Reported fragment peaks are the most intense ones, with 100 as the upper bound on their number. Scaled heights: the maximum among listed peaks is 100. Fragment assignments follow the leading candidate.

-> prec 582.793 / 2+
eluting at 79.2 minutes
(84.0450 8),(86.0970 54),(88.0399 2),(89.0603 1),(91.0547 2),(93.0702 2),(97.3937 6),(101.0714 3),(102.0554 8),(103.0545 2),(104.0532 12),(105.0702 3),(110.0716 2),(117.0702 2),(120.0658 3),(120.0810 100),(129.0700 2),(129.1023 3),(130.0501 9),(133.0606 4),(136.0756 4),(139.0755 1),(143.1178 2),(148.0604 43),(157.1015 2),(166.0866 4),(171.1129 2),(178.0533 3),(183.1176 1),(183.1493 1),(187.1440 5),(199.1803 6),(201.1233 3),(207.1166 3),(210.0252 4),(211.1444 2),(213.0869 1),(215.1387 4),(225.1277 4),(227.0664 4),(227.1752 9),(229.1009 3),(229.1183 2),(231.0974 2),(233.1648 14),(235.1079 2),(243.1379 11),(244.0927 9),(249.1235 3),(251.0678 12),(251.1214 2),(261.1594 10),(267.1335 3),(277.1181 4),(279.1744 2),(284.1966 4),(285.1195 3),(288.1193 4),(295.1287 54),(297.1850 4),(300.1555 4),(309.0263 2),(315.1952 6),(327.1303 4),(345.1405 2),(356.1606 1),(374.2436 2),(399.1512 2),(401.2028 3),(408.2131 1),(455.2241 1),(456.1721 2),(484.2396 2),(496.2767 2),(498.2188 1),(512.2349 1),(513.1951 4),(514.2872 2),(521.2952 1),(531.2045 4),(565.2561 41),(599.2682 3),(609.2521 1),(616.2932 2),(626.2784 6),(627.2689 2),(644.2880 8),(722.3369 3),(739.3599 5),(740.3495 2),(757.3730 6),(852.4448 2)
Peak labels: 84.0450 immonium E-H2O | 86.0970 immonium L/I | 88.0399 a(1) | 101.0714 immonium Q | 102.0554 immonium E | 120.0810 immonium F | 130.0501 y(1)-H2O | 143.1178 internal-GI-CO | 148.0604 y(1) | 171.1129 internal-GI | 199.1803 internal-II-CO | 213.0869 internal-TE-H2O | 227.0664 b(2)-NH3 | 227.1752 internal-II | 231.0974 internal-TE | 233.1648 internal-LF-CO | 244.0927 b(2) | 261.1594 internal-LF | 277.1181 y(2)-H2O | 284.1966 internal-GII | 288.1193 internal-TEG | 295.1287 y(2) | 300.1555 internal-EGI | 327.1303 b(3)-H2O | 345.1405 b(3) | 374.2436 internal-ILF | 401.2028 internal-TEGI | 408.2131 y(3) | 456.1721 b(4)-H2O | 513.1951 b(5)-H2O | 521.2952 y(4) | 531.2045 b(5) | 616.2932 a(6) | 626.2784 b(6)-H2O | 644.2880 b(6) | 739.3599 b(7)-H2O | 740.3495 b(7)-NH3 | 757.3730 b(7) | 852.4448 b(8)-H2O
Putative peptide: DQTEGIILFE
ID confidence: secure, 99%
Modified residues: none
Elemental formula: C52H81N11O19
Calculated monoisotopic mass: 1163.5710 Da
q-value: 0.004
Source protein: Beta/gamma crystallin 'Greek key' domain-containing protein (PLOB_00038349, A0ABN8P776)
Protein positions: 83-92
Protein's organism: Porites lobata
Neutral mass: 1163.571 Da
Specificity: one end was not made by the enzyme
Residues the ladder does not order: D1-Q2, E4-G5

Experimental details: The sample was obtained from Porites lobata. Sample conditions: material: coral fragment; extract: host S9 post-mitochondrial protein fraction, tryptic digest. Proteolysis was carried out with trypsin. Recorded with HCD fragmentation (instrument: Q Exactive).